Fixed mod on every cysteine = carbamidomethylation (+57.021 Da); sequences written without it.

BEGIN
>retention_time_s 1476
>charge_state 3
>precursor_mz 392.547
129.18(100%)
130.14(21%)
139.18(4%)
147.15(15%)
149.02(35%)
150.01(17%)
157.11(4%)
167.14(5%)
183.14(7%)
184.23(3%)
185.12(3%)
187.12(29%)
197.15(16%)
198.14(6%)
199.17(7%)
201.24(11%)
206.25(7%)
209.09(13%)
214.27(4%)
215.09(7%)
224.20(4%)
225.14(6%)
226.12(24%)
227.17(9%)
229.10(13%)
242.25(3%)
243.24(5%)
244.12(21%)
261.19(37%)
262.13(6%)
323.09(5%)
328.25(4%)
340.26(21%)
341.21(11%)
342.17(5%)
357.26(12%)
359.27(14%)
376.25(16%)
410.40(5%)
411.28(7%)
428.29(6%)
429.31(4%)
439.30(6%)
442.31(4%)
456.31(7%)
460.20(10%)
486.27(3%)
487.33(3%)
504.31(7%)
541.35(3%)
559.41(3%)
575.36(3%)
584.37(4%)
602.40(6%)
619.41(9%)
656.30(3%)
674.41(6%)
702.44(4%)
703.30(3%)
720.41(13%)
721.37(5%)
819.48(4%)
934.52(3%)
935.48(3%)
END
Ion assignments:
147.15 y1
261.19 y2
376.25 y3
504.31 y4
619.41 y5
720.41 y6
819.48 y7
410.40 y7++
934.52 y8
242.25 b2
357.26 b3
456.31 b4
229.10 b4++
129.18 y1-H2O
243.24 y2-H2O
359.27 y3-NH3
486.27 y4-H2O
487.33 y4-NH3
224.20 b2-H2O
340.26 b3-NH3
439.30 b4-NH3
214.27 a2
721.37 y6 13C
Best candidate: KLDVTDKDNK (99%)
Modified residues: none | Calculated mass: 1174.6194 Da | Explained intensity: 47% | Neutral mass: 1174.619 Da | Residues whose order the peaks leave open: K1-L2

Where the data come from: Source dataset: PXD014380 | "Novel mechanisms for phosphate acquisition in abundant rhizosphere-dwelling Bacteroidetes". The sample originates from Flavobacterium sp. 316. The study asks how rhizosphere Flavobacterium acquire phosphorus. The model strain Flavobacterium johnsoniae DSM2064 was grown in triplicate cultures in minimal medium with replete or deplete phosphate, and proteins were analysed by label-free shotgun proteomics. Conditions of this sample: strain: DSM2064 (UW101); treatment: phosphate replete; dose: 1.4 mM KH2PO4; medium: Minimal A medium with glucose. Peptides were generated by digestion with trypsin. Tandem mass spectra were obtained on Orbitrap Fusion ETD. MS2 resolution: low (0.5 m/z tolerance).